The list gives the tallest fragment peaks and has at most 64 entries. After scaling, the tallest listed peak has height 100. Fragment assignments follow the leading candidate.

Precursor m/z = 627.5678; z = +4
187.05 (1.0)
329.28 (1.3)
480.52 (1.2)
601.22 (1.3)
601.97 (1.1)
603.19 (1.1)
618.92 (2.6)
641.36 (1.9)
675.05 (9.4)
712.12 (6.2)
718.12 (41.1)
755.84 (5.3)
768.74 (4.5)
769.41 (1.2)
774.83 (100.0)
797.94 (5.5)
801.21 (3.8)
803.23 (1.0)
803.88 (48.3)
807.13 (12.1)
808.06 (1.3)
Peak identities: y17(3+) 675.05, y18(3+) 718.12, y21(3+) 803.88, b14(2+) or y20(3+) 774.83
Ranking:
1. VSGIETTEFVKDLEHDFQTGVR [90%]
PTMs: none | Mass error: +3.2 ppm | Intensity explained: 79% | Bond coverage: 3 of 21 | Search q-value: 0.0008 | Observed mass: 2506.242 Da

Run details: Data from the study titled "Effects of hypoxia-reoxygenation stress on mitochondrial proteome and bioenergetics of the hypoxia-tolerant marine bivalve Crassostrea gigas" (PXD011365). The sample material stems from Magallana gigas. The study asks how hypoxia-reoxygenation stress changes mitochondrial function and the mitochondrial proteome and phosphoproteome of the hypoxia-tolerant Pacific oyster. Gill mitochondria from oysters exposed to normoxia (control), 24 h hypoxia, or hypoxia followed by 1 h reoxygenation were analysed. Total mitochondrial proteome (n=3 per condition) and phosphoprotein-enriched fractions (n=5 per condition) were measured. Recorded for this sample: material: gill mitochondria. Proteins were digested with trypsin. The spectra were recorded with CID fragmentation. Fragment masses are of low resolution, good to about 0.5 m/z.